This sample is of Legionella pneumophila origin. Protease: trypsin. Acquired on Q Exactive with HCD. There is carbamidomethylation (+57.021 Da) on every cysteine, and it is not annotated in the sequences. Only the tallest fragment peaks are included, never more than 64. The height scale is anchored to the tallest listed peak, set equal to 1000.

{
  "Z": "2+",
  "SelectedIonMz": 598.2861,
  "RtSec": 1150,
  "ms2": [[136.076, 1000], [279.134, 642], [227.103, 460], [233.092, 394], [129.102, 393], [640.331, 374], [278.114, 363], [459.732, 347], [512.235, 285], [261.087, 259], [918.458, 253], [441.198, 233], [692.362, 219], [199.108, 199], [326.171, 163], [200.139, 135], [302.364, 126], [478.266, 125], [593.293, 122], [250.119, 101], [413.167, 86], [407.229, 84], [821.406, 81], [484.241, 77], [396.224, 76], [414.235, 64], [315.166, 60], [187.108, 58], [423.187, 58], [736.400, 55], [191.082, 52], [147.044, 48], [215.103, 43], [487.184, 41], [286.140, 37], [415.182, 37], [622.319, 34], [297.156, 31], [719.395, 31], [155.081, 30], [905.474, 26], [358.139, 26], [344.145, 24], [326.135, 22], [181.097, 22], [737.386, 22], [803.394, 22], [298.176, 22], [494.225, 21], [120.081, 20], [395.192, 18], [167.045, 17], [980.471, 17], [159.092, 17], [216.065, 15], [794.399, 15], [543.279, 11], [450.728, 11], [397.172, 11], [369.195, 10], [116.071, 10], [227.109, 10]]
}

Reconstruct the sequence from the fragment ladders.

The precursor ion at m/z 598.2861 carries charge 2+, so its neutral mass is 1194.558 Da.

From a start of water plus a proton (19.018), the y ions read from the C-terminal end:
y2 279.134: +260.116 = a gap (could be L/I + M(+15.99), or P + Y, in either order)
y3 407.229: +128.095 = K
y4 478.266: +71.037 = A
y5 593.293: +115.027 = D
y6 692.362: +99.069 = V
y7 821.406: +129.044 = E
y8 918.458: +97.052 = P
From the end of the y ladder to the whole peptide (MH+): 277.11 = a gap (could be N + Y, in either order)

So far the sequence reads <277.11>PEVDAK<260.116>, with masses in place of the unread parts.

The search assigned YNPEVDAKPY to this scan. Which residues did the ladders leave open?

277.11 Da is YN, whose residues add up to 277.106.
260.116 Da is PY, whose residues add up to 260.116.
The whole peptide comes to 1194.556 Da, against 1194.558 measured.

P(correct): 99%
Assigned peaks: y2 +PY = 279.13 | y3 +K = 407.23 | y4 +A = 478.27 | y5 +D = 593.29 | y6 +V = 692.36 | y7 +E = 821.41 | y8 +P = 918.46 | y8++ = 459.73 | b2 +YN = 278.11 | y7-H2O = 803.39 | y8-H2O++ = 450.73 | b2-NH3 = 261.09 | b3-NH3 = 358.14 | b4-NH3 = 487.18 | a2 = 250.12 | internal VD-CO = 187.11 | internal PE-CO = 199.11 | internal AK = 200.14 | internal VD = 215.10 | internal PE = 227.10 | internal VDA = 286.14 | internal DAK = 315.17 | internal EVD-H2O = 326.14 | internal PEV = 326.17 | internal EVD = 344.15 | internal VDAK = 414.24 | internal EVDA = 415.18 | internal PEVD = 441.20 | internal PEVDA = 512.24 | internal PEVDAK = 640.33 | Imm-Y = 136.08